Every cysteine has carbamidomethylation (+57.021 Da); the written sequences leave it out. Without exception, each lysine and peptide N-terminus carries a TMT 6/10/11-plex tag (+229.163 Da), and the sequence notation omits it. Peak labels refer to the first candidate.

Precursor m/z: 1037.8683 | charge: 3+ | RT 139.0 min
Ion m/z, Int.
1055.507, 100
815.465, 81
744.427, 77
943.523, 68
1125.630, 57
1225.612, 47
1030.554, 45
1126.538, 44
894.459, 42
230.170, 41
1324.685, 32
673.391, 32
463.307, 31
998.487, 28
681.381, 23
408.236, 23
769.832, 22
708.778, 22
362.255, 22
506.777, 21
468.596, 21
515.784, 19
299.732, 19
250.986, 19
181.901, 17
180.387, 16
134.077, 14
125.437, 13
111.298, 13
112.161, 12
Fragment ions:
y2+ 463.307
y4+ 681.381
y7+ 998.487
y8+ 1055.507
y9+ 1126.538
y10+ 1225.612
y11+ 1324.685
b4+ 673.391
b5+ 744.427
b6+ 815.465
b7+ 943.523
b8+ 1030.554
b9-H2O+ 1125.630
tag ion 230.170
Sequence: AVCLAAQSIGTGDSNIVVAGGMESMSK (prob. 0.90)
Calculated monoisotopic mass: 3110.5816 Da | Error: +0.5 ppm | Explained intensity: 69% | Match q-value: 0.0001 | Neutral mass: 3110.583 Da

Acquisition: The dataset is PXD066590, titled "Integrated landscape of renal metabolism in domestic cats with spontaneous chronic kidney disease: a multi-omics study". The sample derives from Felis catus. Sample conditions: material: kidney medulla. The proteins underwent trypsin digestion. Note that the instrument was Orbitrap Fusion Lumos.